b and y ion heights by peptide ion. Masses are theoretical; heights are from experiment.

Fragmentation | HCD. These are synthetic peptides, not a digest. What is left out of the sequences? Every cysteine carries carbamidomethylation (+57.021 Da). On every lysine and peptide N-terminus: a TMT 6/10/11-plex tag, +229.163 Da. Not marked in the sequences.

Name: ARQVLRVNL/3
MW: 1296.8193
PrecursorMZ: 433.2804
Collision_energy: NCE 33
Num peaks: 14
132.102 315 y1
229.158 999 b2++
246.145 105 y2
293.187 237 b3++
301.207 184 b1
342.721 421 b4++
357.237 315 y6++
399.263 394 b5++
457.308 237 b2
501.314 421 y4
526.848 184 b7++
614.398 526 y5
713.467 342 y6
841.525 237 y7

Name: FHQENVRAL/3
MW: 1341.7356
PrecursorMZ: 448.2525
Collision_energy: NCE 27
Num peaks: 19
132.102 70 y1
203.139 60 y2
257.652 360 b2++
286.679 20 y5++
321.682 779 b3++
359.240 230 y3
377.239 390 b1
386.203 509 b4++
415.230 170 y7++
458.309 200 y4
483.759 60 y8++
492.759 40 b6++
514.298 999 b2
570.809 10 b7++
572.352 460 y5
606.328 20 b8++
642.356 30 b3
701.394 420 y6
829.453 130 y7

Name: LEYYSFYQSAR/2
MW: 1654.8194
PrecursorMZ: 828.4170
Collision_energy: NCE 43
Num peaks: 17
175.119 819 y1
246.156 160 y2
333.188 160 y3
343.254 639 b1
461.247 100 y4
472.297 999 b2
624.310 120 y5
635.360 659 b3
771.378 100 y6
798.424 450 b4
858.410 170 y7
885.456 549 b5
1021.474 120 y8
1032.524 190 b6
1184.537 180 y9
1195.587 90 b7
1313.580 110 y10

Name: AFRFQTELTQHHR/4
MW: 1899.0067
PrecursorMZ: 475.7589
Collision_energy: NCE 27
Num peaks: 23
156.593 60 y2++
175.119 519 y1
225.122 420 y3++
301.207 50 b1
302.692 60 b3++
312.178 569 y2
339.675 100 y5++
396.217 130 y6++
440.256 180 b5++
449.237 899 y3
460.738 200 y7++
490.779 140 b6++
511.262 70 y8++
530.286 120 b11+++
555.301 999 b7++
575.292 50 y9++
575.972 180 b12+++
577.295 250 y4
611.843 679 b8++
662.367 490 b9++
678.343 100 y5
726.396 430 b10++
794.925 180 b11++